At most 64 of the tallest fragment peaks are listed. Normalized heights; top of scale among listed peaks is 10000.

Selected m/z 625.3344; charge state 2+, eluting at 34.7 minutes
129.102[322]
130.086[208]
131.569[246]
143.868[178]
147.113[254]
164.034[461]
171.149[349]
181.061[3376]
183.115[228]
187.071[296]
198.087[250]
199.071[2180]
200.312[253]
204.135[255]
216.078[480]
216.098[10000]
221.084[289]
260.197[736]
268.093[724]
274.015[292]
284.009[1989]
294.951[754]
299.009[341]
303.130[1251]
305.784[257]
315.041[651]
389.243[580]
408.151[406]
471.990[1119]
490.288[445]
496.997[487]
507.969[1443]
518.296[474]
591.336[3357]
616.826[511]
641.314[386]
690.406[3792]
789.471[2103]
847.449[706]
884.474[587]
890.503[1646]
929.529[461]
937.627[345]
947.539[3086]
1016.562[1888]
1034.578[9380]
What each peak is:
147.113 y_1 +K
260.197 y_2 +I
389.243 y_3 +E
490.288 y_4 +T
591.336 y_5 +T
690.406 y_6 +V
789.471 y_7 +V
947.539 y_9 +GT
1034.578 y_10 +S
216.098 b_2 +SQ
303.130 b_3 +S
129.102 y_1-H2O
130.086 y_1-NH3
929.529 y_9-H2O
1016.562 y_10-H2O
198.087 b_2-H2O
199.071 b_2-NH3
616.826 p-NH3++
Peptide candidates:
1) SQSGTVVTTEIK (very high)
Theoretical neutral mass: 1248.6561 Da
Intensity explained: 68%
Bond coverage: 9 of 11
Protein: Transcription factor 12 (TCF12, Q99081)
Protein positions: 508-519
Organism: Homo sapiens
Order not fixed by the main ion series: S1-Q2, G4-T5

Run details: The biological source of the sample is Homo sapiens. Ions fragmented via HCD.